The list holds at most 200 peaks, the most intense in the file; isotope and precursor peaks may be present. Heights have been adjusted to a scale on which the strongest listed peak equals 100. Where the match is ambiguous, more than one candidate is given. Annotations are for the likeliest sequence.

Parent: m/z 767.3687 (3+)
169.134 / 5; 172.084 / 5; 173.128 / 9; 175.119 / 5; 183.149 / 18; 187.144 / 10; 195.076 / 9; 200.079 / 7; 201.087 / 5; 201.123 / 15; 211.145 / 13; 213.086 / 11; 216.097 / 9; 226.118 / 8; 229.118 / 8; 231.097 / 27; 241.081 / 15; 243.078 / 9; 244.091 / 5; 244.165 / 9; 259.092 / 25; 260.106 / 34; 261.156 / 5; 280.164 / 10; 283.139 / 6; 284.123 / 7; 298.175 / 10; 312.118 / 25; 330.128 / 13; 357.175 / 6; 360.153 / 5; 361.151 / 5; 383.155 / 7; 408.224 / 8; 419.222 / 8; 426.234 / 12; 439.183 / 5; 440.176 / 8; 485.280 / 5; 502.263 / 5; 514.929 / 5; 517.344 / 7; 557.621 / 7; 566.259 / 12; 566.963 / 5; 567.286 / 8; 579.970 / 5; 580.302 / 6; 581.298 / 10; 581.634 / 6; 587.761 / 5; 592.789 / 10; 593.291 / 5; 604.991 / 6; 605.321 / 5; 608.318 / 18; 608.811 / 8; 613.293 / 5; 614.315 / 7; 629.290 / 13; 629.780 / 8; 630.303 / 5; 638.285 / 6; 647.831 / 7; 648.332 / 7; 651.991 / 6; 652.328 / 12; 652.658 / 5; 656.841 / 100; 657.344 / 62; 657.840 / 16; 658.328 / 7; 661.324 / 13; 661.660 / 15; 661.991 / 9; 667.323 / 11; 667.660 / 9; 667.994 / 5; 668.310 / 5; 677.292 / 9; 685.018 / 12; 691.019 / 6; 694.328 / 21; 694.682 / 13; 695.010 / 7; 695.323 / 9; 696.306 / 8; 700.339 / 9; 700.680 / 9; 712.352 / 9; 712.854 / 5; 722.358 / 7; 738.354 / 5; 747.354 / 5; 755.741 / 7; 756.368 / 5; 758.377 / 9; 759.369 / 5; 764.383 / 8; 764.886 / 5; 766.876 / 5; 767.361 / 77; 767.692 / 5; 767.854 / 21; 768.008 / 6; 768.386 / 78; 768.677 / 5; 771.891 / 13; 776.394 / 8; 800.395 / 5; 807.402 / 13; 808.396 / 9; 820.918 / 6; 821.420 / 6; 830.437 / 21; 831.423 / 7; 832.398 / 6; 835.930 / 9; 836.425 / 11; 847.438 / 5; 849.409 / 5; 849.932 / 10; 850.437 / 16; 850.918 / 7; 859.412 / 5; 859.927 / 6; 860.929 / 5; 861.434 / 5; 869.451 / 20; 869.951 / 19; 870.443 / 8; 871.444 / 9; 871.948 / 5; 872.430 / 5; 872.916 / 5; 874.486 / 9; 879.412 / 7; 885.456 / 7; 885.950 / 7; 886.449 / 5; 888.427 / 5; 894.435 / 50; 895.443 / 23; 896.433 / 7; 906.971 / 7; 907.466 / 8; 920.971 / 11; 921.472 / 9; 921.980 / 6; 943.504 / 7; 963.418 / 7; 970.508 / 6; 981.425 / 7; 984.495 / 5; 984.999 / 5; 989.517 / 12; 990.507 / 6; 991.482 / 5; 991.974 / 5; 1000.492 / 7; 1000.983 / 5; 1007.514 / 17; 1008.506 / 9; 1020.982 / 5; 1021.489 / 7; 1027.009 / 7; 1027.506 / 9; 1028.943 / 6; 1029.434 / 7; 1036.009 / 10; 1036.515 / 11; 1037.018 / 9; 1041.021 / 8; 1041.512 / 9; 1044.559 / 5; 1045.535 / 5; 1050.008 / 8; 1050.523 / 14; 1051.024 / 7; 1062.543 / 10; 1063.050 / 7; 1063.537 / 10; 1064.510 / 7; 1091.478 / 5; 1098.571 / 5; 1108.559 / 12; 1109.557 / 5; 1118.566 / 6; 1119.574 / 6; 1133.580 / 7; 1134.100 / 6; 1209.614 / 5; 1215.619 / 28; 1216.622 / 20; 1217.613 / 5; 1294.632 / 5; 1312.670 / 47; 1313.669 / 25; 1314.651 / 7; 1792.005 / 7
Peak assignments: 243.078 is b2-NH3 | 260.106 is b2 | 261.156 is y2 | 361.151 is b3 | 419.222 is y4 | 502.263 is y5-CH4SO | 566.259 is y5 | 587.761 is b10-H2O++ | 638.285 is b11-H2O++ | 677.292 is y6-NH3 | 694.328 is y6 | 695.323 is b12-NH3++ | 738.354 is b13-H2O++ | 747.354 is b13++ | 768.386 is y14-CH4SO++ | 800.395 is y14++ | 807.402 is y7 | 830.437 is y8-CH4SO | 859.412 is b15-NH3++ | 894.435 is y8 | 895.443 is y8 isotope | 963.418 is b8 | 989.517 is y9-H2O | 990.507 is y9-NH3 | 1007.514 is y9 | 1020.982 is y18++ | 1021.489 is y18++ isotope | 1091.478 is b9 | 1108.559 is y10 | 1109.557 is y10 isotope | 1209.614 is y11
First choice: MQTDKPFDQTTISLQM[Oxidation]GTNK, 90%
Molecular formula: C96H158N26O35S2
Theoretical neutral mass: 2299.0824 Da
Mass error: +0.8 ppm
Explained intensity: 20%
Bonds covered: 13 of 19
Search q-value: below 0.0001

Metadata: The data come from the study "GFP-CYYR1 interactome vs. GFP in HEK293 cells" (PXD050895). Sampled organism(s): Homo sapiens. Sample details: strain: HEK293; material: cell lysate; extract: GFP-Trap affinity pull-down. Enzyme used for proteolysis: trypsin. Fragmentation: HCD; instrument: Q Exactive HF-X.